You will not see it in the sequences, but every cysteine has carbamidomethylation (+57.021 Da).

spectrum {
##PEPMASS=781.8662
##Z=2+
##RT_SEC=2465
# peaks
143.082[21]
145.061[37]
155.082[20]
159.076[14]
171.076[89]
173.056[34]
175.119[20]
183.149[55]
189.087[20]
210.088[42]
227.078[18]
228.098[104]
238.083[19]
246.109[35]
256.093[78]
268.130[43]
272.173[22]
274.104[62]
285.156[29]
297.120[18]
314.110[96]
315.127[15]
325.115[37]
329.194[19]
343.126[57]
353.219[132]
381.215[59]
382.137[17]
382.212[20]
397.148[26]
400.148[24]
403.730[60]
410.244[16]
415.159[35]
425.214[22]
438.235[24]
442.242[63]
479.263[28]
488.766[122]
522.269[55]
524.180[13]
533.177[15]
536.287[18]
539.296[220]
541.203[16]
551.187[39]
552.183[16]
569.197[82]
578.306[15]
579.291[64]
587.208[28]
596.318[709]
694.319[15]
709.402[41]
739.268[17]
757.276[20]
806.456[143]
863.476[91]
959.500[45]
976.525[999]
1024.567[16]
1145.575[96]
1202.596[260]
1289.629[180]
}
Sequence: no reliable match

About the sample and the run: Organism of origin: Homo sapiens. Experimental condition: material: decellularized lung tissue. Proteolysis was carried out with trypsin. MS/MS on Orbitrap Fusion Lumos, fragmentation by HCD.